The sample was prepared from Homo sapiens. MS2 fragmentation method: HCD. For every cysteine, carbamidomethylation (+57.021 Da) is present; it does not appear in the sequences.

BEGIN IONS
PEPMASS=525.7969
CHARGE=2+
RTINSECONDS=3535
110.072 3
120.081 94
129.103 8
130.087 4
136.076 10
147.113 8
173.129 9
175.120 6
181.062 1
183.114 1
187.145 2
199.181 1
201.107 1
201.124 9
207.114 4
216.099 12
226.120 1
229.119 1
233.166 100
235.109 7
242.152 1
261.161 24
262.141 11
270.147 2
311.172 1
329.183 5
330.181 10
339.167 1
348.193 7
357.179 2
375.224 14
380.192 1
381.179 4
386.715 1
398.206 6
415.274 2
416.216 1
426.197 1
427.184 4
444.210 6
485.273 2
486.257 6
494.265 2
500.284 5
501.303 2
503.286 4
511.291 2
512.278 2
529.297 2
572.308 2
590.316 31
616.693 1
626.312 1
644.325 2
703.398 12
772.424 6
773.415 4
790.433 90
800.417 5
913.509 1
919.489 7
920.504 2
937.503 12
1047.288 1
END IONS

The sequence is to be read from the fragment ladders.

The 2+ precursor ion, m/z 525.7969, has neutral mass 1049.579 Da.

y series from the C-terminal end, starting value H2O + H+ (19.018):
y1 147.113: +128.095 = K
y2 262.141: +115.028 = D
y3 375.224: +113.083 = L/I
y4 503.286: +128.062 = Q
y5 590.316: +87.030 = S
y6 703.398: +113.082 = L/I
y7 790.433: +87.035 = S
y8 937.503: +147.070 = F
Delta mass, final y ion to intact peptide (MH+): 113.08 = L/I

The b series goes from the N-terminus, and its starting value is a proton (1.007):
b2 261.161: +260.154 = maybe F + L/I; order not shown
b3 348.193: +87.032 = S

LFSLSQLDK matches; calculated mass 1049.576 Da. The mass differences alone cannot distinguish L from I.

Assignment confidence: 0.99
Fragment ions: y1 147.113; y2 262.141; y3 375.224; y4 503.286; y5 590.316; y6 703.398; y7 790.433; y8 937.503; b2 261.161; b3 348.193; y1-H2O 129.103; y1-NH3 130.087; y4-H2O 485.273; y4-NH3 486.257; y5-H2O 572.308; y7-H2O(2+) 386.715; y8-H2O 919.489; b3-H2O 330.181; b7-NH3 772.424; a2 233.166; int. SL-CO 173.129; int. SL-H2O 183.114; int. SL 201.124; int. FS-CO 207.114; int. SQ 216.099; int. LD 229.119; int. FS 235.109; int. QL 242.152; int. LSQ-H2O 311.172; int. LSQ 329.183; int. QLD 357.179; int. SLSQ 416.216; int. SQLD 444.210; immonium F 120.081